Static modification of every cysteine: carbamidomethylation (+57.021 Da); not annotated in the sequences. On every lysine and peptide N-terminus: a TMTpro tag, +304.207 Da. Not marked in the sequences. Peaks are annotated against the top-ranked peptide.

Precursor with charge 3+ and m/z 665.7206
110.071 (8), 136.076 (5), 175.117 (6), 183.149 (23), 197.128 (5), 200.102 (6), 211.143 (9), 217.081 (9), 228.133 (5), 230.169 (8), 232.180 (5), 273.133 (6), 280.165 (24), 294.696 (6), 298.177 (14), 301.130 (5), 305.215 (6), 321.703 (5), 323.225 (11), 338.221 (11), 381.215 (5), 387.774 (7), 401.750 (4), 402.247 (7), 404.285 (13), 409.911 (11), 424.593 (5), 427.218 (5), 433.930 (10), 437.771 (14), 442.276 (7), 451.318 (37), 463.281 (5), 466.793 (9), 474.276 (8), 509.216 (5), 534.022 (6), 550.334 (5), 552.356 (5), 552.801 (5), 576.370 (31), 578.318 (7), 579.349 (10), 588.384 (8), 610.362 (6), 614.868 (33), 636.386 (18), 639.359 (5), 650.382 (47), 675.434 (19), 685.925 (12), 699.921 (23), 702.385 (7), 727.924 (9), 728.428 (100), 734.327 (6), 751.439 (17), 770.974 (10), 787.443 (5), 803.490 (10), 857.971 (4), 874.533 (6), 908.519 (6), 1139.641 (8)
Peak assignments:
H immonium	110.071
Y immonium	136.076
y2^2+	294.696
tag ion	305.215
y1	451.318
b2	463.281
y6-NH3^2+	552.801
b3	576.370
y2	588.384
b4	675.434
y3	751.439
b5	803.490
b6	874.533
Ranked matches:
1. SALVQAQLEYHK: 0.99
PTMs: only the fixed ones
Molecular formula: C78[13C]14H149N19[15N]4O25
Error: -2.3 ppm
Matched intensity: 22%
Bond coverage: 8 of 11
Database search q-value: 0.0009
From protein: Endophilin-A1 (SH3GL2, Q99962)
Protein positions: 216-227
Termini: one end was not made by the enzyme
Order not shown by the fragments: S1-A2, Q7-E9

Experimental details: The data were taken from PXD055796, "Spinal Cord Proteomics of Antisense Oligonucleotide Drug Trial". This sample is of Homo sapiens origin. Proteolysis was carried out with trypsin. Instrument: Orbitrap Astral, HCD.